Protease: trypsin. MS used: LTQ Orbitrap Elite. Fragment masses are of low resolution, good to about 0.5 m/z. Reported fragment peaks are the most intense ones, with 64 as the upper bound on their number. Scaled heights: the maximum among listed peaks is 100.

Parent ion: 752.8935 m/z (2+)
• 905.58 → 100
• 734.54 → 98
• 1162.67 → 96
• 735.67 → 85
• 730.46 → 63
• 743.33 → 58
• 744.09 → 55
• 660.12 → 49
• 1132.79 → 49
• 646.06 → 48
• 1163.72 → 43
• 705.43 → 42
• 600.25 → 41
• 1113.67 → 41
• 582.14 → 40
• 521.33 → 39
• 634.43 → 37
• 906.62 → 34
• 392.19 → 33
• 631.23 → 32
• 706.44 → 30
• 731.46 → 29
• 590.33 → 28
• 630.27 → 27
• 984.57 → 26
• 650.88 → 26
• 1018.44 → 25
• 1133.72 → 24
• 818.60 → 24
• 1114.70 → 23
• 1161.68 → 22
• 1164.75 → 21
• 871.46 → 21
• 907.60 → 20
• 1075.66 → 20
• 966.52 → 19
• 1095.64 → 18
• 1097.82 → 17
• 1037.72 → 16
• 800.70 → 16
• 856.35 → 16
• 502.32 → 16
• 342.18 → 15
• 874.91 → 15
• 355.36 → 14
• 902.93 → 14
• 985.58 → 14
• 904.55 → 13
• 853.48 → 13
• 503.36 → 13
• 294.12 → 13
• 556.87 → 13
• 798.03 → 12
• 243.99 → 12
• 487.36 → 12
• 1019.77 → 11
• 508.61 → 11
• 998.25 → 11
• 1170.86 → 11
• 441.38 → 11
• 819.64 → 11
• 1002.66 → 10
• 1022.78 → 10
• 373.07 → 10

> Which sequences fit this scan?
DAGEGGLSLAIEGPSK[Label:2H(4)]
Assignment confidence: confident

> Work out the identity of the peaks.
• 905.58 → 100 y9
• 734.54 → 98 unknown
• 1162.67 → 96 unknown
• 735.67 → 85 unknown
• 730.46 → 63 unknown
• 743.33 → 58 unknown
• 744.09 → 55 unknown
• 660.12 → 49 y14(2+)
• 1132.79 → 49 y12
• 646.06 → 48 unknown
• 1163.72 → 43 unknown
• 705.43 → 42 y7
• 600.25 → 41 b7
• 1113.67 → 41 b12
• 582.14 → 40 unknown
• 521.33 → 39 y5
• 634.43 → 37 y6
• 906.62 → 34 y9 M+1
• 392.19 → 33 y4
• 631.23 → 32 unknown
• 706.44 → 30 unknown
• 731.46 → 29 unknown
• 590.33 → 28 unknown
• 630.27 → 27 unknown
• 984.57 → 26 b11
• 650.88 → 26 unknown
• 1018.44 → 25 unknown
• 1133.72 → 24 y12 M+1
• 818.60 → 24 y8
• 1114.70 → 23 unknown
• 1161.68 → 22 unknown
• 1164.75 → 21 unknown
• 871.46 → 21 b10
• 907.60 → 20 unknown
• 1075.66 → 20 y11
• 966.52 → 19 b11-H2O
• 1095.64 → 18 b12-H2O
• 1097.82 → 17 unknown
• 1037.72 → 16 unknown
• 800.70 → 16 unknown
• 856.35 → 16 unknown
• 502.32 → 16 unknown
• 342.18 → 15 unknown
• 874.91 → 15 unknown
• 355.36 → 14 unknown
• 902.93 → 14 unknown
• 985.58 → 14 b11 M+1
• 904.55 → 13 unknown
• 853.48 → 13 b10-H2O
• 503.36 → 13 unknown
• 294.12 → 13 unknown
• 556.87 → 13 unknown
• 798.03 → 12 unknown
• 243.99 → 12 unknown
• 487.36 → 12 b6
• 1019.77 → 11 unknown
• 508.61 → 11 unknown
• 998.25 → 11 unknown
• 1170.86 → 11 unknown
• 441.38 → 11 unknown
• 819.64 → 11 y8 M+1
• 1002.66 → 10 unknown
• 1022.78 → 10 unknown
• 373.07 → 10 b4